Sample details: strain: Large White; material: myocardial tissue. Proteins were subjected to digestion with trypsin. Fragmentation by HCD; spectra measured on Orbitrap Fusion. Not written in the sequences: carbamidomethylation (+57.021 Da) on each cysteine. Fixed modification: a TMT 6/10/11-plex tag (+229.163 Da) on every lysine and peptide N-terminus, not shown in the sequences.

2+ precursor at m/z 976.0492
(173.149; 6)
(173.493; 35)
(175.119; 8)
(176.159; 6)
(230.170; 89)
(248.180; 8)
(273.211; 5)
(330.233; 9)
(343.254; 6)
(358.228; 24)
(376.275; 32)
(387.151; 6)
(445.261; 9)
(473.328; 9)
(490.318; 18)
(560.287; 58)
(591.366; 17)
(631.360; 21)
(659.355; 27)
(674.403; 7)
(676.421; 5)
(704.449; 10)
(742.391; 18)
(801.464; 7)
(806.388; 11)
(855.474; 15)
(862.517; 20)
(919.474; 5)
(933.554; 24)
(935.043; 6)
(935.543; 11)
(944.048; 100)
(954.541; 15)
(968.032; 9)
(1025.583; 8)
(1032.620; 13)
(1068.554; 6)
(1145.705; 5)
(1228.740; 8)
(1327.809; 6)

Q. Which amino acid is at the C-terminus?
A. Lysine (K).

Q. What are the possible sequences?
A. QSDVM[+15.9949]IVAGTLTNK [almost certain]

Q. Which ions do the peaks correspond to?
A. {"precursor-CH4SO++": 944.048, "cleaved tag": 230.170, "b3": 560.287, "y1": 376.275, "b4": 659.355, "b1": 358.228, "y7": 933.554, "a4": 631.360, "y6": 862.517, "y2": 490.318, "b5-CH4SO": 742.391, "y3": 591.366, "b7-CH4SO": 954.541, "b6-CH4SO": 855.474, "y8": 1032.620, "b5": 806.388, "y4": 704.449, "a1": 330.233, "b2": 445.261, "y10-CH4SO": 1228.740, "b8-CH4SO": 1025.583, "y11-CH4SO": 1327.809, "b6": 919.474, "y9": 1145.705}

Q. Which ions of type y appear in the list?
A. y1, y2, y3, y4, y6, y7, y8 and y9.